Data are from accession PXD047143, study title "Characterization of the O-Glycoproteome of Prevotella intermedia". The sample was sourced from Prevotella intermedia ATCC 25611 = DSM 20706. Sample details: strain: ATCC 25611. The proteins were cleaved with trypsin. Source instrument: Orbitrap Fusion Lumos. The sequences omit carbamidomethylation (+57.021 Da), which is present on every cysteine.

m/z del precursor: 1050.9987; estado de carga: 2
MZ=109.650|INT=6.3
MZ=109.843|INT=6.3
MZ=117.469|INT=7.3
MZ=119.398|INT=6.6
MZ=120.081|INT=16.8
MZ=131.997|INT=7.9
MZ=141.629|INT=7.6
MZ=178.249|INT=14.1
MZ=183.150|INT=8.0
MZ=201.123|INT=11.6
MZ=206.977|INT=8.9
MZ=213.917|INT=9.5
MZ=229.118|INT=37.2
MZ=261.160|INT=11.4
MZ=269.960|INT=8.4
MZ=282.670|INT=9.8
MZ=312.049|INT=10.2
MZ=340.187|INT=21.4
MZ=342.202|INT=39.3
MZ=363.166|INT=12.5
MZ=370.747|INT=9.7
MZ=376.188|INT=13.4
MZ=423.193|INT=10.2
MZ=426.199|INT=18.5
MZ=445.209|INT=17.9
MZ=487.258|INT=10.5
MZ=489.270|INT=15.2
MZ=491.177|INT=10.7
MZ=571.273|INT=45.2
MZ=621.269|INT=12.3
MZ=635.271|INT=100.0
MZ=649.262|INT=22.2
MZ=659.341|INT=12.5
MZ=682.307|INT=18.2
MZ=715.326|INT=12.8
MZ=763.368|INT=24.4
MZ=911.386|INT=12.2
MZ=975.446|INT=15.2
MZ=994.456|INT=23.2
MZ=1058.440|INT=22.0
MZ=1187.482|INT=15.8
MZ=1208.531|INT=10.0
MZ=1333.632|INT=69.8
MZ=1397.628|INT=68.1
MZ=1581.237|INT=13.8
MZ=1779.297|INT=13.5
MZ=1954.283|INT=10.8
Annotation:
423.193  y3 +M(+15.99)EK
635.271  y5 +PD
911.386  y7 +FE
1058.440  y8 +F
1187.482  y9 +E
1397.628  y11 +PL
994.456  y16++
229.118  b2 +LD
342.202  b3 +L
489.270  b4 +F
571.273  y5-CH4SO
1333.632  y11-CH4SO
201.123  a2
261.160  int. LF
340.187  int. PLE
363.166  int. FSQ
376.188  int. DLF
487.258  int. PLEF
763.368  int. PLEFFE
120.081  immonium F
Assignment: LDLFSQPLEFFEPDM(+15.99)EK (prob. 0.99)
PTMs: oxidation on M15
Chemical formula: C97H141N19O31S
Theoretical neutral mass: 2099.9762 Da
Share of listed intensity explained: 65%
Bond coverage: 10 of 16
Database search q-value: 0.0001
Source protein: 1-deoxy-D-xylulose 5-phosphate reductoisomerase (dxr, A0A2G8IAV9)
Residues whose order the peaks leave open: S5-Q6, P7-L8, F11-E12, P13-D14, M15-K17